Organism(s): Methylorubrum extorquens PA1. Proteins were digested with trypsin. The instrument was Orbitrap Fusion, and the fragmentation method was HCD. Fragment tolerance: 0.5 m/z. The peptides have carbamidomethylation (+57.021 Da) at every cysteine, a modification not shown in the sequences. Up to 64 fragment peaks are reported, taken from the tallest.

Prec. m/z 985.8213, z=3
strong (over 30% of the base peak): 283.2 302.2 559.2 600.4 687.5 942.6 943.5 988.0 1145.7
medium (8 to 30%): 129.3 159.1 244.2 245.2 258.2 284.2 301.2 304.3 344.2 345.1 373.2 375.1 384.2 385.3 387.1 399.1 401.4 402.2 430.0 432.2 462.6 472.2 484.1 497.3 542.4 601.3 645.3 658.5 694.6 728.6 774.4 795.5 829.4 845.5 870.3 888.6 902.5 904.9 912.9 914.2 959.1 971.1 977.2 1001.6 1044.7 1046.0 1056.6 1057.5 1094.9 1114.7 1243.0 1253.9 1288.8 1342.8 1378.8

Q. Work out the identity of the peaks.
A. 304.3 y2 +ER, 600.4 y6, 687.5 y7 +S, 774.4 y8 +S, 845.5 y9 +A, 942.6 y10 +P, 1056.6 y11 +N, 1342.8 y14 +TGQ, 728.6 y15²⁺ +I, 870.3 y18²⁺ +GLL, 129.3 b2 +GA, 244.2 b3 +D, 559.2 b5 +WE, 902.5 b8 +PFV, 1001.6 b9 +V, 159.1 Imm-W, 601.3 y6 isotope, 943.5 y10 isotope, 1057.5 y11 isotope

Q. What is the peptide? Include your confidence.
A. GADWEPFVVTDGLLITGQNPASSGPAAER
Posterior probability: 99%
Alternative assignments: n/a

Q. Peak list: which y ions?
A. y2, y6, y7, y8, y9, y10, y11, y14, y15 and y18.

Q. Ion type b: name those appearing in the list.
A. b2, b3, b5, b8 and b9.

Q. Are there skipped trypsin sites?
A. Missed sites: 0.

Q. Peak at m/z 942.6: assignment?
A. The peak at m/z 942.6 comes from y10, that is, the last 10 residues (PASSGPAAER), charge 1+.